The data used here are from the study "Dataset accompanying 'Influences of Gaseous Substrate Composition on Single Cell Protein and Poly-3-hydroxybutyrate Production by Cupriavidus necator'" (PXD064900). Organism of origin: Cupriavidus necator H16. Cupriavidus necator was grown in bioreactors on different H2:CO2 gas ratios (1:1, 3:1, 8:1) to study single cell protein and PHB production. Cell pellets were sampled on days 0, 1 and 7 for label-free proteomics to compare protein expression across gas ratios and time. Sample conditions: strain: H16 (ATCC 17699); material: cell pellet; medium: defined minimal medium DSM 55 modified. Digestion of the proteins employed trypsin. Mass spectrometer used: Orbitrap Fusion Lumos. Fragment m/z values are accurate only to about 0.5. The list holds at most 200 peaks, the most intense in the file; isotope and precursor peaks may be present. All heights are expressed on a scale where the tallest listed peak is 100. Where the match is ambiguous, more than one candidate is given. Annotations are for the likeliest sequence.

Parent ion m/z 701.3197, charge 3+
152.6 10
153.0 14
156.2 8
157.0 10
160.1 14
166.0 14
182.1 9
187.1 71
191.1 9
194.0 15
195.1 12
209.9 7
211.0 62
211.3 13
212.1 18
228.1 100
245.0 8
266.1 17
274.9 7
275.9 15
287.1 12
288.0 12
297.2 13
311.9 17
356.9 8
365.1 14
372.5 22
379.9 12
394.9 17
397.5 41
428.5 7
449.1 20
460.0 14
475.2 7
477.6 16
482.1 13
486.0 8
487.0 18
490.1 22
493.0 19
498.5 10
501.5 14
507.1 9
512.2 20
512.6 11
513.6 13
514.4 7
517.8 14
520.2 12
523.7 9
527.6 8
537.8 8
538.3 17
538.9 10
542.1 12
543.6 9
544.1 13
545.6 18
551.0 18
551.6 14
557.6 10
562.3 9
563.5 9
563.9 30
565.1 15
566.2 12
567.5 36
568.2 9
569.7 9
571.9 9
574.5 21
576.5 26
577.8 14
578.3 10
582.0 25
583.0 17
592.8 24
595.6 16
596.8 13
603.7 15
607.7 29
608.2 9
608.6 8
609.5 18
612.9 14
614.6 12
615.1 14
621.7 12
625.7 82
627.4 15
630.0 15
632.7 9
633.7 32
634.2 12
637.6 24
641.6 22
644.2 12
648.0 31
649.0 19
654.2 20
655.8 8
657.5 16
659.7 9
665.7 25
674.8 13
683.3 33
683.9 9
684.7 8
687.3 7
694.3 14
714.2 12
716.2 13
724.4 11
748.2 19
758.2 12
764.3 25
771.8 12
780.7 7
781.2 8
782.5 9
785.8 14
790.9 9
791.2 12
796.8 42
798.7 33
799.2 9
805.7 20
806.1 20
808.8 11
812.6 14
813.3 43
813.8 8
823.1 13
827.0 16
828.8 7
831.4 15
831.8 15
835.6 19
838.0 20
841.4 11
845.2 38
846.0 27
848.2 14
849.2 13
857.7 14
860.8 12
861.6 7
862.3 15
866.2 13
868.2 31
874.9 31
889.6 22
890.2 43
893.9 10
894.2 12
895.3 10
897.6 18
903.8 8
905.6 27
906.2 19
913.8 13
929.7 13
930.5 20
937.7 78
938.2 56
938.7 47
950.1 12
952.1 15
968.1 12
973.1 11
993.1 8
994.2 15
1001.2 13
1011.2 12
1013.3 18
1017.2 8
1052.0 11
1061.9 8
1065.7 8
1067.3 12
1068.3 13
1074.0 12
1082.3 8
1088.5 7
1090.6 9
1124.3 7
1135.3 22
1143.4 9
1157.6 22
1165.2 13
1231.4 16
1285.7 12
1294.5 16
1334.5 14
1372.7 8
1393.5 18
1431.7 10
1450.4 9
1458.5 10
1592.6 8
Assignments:
mz,ion
187.1,y2
228.1,b2
297.2,a3
475.2,b5-H2O
574.5,b11++
625.7,y17+++
648.0,b12++
694.3,y6
889.6,y16++
893.9,b16++
937.7,y17++
993.1,y18-H2O++
1090.6,b10
1294.5,b12
1393.5,y12
1592.6,y14-NH3
Best match: VQPPASEPM(ox)HGM(ox)NIHQEPA (98%)
Mods: oxidation on M9 and oxidation on M12; Chemical formula: C88H136N26O30S2; Theoretical neutral mass: 2100.9357 Da; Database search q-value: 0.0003; Protein: Hydrogenase maturation factor HypC (hypC, P31900); Position in protein: 72-90; Species: Cupriavidus necator; Observed mass: 2100.937 Da; Order not fixed by the main ion series: V1-Q2, P4-E7, P8-H10, I14-Q16, P18-A19